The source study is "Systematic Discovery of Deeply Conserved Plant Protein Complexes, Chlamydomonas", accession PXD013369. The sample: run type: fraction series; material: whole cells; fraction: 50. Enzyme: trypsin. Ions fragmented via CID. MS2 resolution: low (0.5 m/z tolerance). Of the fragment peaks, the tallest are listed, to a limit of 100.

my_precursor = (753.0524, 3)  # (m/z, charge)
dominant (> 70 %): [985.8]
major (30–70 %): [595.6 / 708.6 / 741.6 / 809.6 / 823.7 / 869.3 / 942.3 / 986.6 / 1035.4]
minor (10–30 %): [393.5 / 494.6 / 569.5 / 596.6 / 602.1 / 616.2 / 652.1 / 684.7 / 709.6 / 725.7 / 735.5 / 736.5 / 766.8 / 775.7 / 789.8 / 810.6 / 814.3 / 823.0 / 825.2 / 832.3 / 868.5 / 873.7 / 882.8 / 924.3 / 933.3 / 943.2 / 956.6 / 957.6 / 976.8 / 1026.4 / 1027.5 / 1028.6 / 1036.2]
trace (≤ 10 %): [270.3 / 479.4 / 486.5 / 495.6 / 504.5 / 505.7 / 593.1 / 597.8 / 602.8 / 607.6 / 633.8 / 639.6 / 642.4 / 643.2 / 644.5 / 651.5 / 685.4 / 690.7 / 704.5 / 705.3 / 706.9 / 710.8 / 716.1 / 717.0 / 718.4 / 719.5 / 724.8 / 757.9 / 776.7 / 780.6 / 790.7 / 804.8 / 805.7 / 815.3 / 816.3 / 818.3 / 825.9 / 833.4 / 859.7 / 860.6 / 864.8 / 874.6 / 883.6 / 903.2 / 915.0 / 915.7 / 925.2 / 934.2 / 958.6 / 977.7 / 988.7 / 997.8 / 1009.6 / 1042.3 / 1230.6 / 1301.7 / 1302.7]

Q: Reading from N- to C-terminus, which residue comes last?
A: Arginine, written R.

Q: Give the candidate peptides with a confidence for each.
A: STVSFSAGLHGWAFTLTTFAR [99%]

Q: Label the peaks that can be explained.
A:
* 270.3 = b3-H2O
* 393.5 = y3
* 494.6 = b10²⁺ or y4
* 595.6 = y5
* 596.6 = y5 13C
* 616.2 = b12²⁺
* 651.5 = b13²⁺
* 704.5 = y12²⁺
* 708.6 = y6
* 709.6 = y6 13C
* 716.1 = b14-H2O²⁺
* 766.8 = b15-H2O²⁺
* 775.7 = b15²⁺
* 789.8 = y14²⁺
* 809.6 = y7
* 810.6 = y7 13C
* 825.2 = y15²⁺
* 832.3 = b16²⁺
* 859.7 = y16-H2O²⁺
* 868.5 = y16²⁺
* 873.7 = b17-H2O²⁺
* 882.8 = b17²⁺
* 924.3 = b18-H2O²⁺
* 933.3 = b18²⁺ or y17-H2O²⁺
* 942.3 = y17²⁺
* 956.6 = y8
* 957.6 = y8 13C
* 976.8 = y18-H2O²⁺
* 985.8 = y18²⁺
* 1009.6 = y9-H2O
* 1027.5 = y9
* 1028.6 = y9 13C
* 1035.4 = y19²⁺
* 1042.3 = b20²⁺
* 1230.6 = b12
* 1301.7 = b13
* 1302.7 = b13 13C

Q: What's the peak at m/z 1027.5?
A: The peak at m/z 1027.5 is assigned to y9, which represents the last 9 residues (AFTLTTFAR), charge 1+.